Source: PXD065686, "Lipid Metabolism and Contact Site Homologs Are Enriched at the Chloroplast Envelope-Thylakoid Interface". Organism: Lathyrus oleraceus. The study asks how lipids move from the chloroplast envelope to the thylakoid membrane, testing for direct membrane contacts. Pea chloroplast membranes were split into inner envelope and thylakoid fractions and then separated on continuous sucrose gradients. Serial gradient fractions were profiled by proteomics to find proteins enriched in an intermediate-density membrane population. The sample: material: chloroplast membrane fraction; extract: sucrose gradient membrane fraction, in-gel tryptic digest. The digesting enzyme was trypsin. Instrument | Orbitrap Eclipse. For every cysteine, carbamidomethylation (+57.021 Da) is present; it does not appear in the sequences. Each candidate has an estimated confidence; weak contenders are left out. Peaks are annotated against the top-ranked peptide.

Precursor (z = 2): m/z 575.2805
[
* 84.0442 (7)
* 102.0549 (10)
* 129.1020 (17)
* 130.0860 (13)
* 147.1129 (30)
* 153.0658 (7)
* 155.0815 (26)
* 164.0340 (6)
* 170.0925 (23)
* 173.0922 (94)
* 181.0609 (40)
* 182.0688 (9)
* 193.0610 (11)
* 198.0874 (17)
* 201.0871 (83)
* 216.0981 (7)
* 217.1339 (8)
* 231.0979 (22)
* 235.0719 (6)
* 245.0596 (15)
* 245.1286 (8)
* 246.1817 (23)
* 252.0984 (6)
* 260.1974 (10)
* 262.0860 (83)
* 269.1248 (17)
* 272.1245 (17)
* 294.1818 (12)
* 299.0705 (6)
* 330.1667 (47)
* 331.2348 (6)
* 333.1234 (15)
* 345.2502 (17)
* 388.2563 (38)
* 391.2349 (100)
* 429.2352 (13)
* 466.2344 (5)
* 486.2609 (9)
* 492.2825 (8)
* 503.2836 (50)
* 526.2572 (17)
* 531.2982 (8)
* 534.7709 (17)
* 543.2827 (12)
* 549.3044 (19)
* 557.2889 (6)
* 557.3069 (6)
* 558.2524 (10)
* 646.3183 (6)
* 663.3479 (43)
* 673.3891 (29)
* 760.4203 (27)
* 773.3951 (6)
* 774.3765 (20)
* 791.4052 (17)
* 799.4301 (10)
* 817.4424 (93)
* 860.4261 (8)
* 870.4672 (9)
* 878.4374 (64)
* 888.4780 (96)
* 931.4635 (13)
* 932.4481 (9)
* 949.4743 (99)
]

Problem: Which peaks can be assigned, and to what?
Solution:
ion	m/z
y1 +K	147.1129
y2 +F	294.1818
y3 +P	391.2349
y4 +T	492.2825
y5 +G	549.3044
y6 +N	663.3479
y7 +Q	791.4052
y8 +S	878.4374
y9 +A	949.4743
b2 +AE	201.0871
b3 +A	272.1245
y1-H2O	129.1020
y1-NH3	130.0860
y5-H2O	531.2982
y6-NH3	646.3183
y7-H2O	773.3951
y7-NH3	774.3765
y8-H2O	860.4261
y9-H2O	931.4635
y9-NH3	932.4481
y9-H2O^2	466.2344
a2	173.0922
int(SQ-H2O)	198.0874
int(SQ)	216.0981
int(PF-CO)	217.1339
int(PF)	245.1286
Imm-E-H2O	84.0442
Imm-E	102.0549

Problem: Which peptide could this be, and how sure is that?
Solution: AEASQNGTPFK (0.99)